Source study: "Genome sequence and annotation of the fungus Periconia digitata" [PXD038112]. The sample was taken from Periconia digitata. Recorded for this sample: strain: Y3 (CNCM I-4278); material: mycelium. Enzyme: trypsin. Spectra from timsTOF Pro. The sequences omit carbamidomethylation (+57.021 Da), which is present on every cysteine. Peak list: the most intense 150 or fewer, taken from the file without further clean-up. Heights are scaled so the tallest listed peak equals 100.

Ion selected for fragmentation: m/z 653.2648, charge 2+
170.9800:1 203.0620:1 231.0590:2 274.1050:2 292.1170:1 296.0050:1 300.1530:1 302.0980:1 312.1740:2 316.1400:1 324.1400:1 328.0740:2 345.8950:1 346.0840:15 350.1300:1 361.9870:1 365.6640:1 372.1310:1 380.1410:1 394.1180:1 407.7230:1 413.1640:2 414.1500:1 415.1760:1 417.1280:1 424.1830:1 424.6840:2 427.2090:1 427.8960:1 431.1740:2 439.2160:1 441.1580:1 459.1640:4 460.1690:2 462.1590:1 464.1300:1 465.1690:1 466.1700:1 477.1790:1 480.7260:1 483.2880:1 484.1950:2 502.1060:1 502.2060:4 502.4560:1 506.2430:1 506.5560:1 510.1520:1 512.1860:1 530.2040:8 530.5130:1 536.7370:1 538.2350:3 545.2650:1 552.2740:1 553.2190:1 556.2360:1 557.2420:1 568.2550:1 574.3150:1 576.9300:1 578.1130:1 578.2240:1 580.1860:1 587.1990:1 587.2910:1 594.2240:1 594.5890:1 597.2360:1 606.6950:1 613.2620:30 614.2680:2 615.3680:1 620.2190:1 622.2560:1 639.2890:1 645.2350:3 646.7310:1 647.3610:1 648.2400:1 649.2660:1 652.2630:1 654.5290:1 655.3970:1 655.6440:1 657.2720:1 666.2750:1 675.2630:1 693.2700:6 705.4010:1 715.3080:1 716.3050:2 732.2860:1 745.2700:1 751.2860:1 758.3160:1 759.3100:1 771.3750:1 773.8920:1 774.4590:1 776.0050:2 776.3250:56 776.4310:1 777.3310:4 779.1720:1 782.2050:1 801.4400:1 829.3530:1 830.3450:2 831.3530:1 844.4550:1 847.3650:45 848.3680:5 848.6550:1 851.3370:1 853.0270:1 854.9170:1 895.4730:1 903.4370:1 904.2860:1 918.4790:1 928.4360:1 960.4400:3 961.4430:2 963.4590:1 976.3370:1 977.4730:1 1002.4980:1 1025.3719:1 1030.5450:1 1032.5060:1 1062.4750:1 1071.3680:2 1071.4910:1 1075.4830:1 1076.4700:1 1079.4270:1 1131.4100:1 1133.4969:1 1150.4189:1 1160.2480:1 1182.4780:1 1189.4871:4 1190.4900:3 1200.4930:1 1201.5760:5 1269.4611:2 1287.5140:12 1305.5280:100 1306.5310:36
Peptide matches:
1. DDDLAYGEDHR (0.99)
Modified residues: none | Monoisotopic mass: 1304.5269 Da | Error: -9.1 ppm | Bond coverage: 9 of 10 | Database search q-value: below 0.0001 | Source protein: Phospholipase (PDIGIT_LOCUS5390, A0A9W4UDL1) | Order not shown by the fragments: none
Fragment matches:
* 203.0620 = a2
* 231.0590 = b2
* 300.1530 = internal DLA
* 302.0980 = internal GED
* 312.1740 = y2
* 328.0740 = b3-H2O
* 346.0840 = b3
* 350.1300 = internal YGE
* 415.1760 = y7-H2O++
* 424.1830 = y7++
* 427.2090 = y3
* 431.1740 = a4
* 441.1580 = b4-H2O
* 459.1640 = b4
* 460.1690 = b4 M+1
* 480.7260 = y8++
* 502.2060 = a5
* 512.1860 = b5-H2O
* 530.2040 = b5
* 538.2350 = y9++
* 556.2360 = y4
* 613.2620 = y5
* 614.2680 = y5 M+1
* 675.2630 = b6-H2O
* 693.2700 = b6
* 732.2860 = b7-H2O
* 758.3160 = y6-H2O
* 759.3100 = y6-NH3
* 776.3250 = y6
* 777.3310 = y6 M+1
* 829.3530 = y7-H2O
* 830.3450 = y7-NH3
* 831.3530 = y7-NH3 M+1
* 847.3650 = y7
* 848.3680 = y7 M+1
* 960.4400 = y8
* 961.4430 = y8 M+1
* 976.3370 = b9-H2O
* 1075.4830 = y9
* 1131.4100 = b10
* 1305.5280 = parent
* 1306.5310 = parent M+1